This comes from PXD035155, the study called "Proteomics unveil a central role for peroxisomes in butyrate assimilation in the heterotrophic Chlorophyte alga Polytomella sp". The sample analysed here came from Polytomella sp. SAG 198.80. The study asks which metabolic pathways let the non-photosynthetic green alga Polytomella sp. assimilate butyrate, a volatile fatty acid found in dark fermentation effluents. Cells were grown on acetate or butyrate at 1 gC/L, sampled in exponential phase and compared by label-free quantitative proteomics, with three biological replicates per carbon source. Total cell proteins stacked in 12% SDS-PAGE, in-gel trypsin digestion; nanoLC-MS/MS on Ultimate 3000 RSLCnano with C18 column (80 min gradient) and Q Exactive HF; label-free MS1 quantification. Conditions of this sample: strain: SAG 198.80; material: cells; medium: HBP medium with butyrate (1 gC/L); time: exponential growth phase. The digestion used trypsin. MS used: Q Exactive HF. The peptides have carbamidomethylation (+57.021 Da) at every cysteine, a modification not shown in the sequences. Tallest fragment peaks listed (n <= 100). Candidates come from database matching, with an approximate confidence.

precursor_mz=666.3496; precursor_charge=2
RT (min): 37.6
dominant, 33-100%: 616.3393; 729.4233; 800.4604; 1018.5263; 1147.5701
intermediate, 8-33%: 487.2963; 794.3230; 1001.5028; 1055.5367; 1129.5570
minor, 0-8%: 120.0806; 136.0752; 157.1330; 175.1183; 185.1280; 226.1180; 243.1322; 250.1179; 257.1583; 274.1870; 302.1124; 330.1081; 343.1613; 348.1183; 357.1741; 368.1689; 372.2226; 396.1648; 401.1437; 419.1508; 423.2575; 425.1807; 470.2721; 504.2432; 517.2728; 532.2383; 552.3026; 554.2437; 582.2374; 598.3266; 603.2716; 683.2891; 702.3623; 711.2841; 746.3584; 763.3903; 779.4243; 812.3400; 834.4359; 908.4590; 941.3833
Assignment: AIEW[+31.9898]AIENVVR
Probability correct: 0.90
Molecular formula: C59H94N16O19 | Theoretical neutral mass: 1330.6881 Da | Precursor mass error: -2.6 ppm | Share of listed intensity explained: 78% | Backbone bonds with an ion: 8 of 10 | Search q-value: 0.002 | From protein: UspA domain-containing protein (PPAR00522_LOCUS14004, A0A7S0VC41) | Order not shown by the fragments: A1-I2, N8-V9
Annotation: a2 157.1330, y1 175.1183, b2 185.1280, int IE 243.1322, y2-NH3 257.1583, y2 274.1870, int EW[+31.9898]-H2O 330.1081, int ENV 343.1613, int EW[+31.9898] 348.1183, int IEN 357.1741, y4-NH3 470.2721, y4 487.2963, a4 504.2432, b4 532.2383, y5-H2O 598.3266, b5 603.2716, y5 616.3393, y6 729.4233, y7 800.4604, y8-NH3 1001.5028, y8 1018.5263, y9-H2O 1129.5570, y9 1147.5701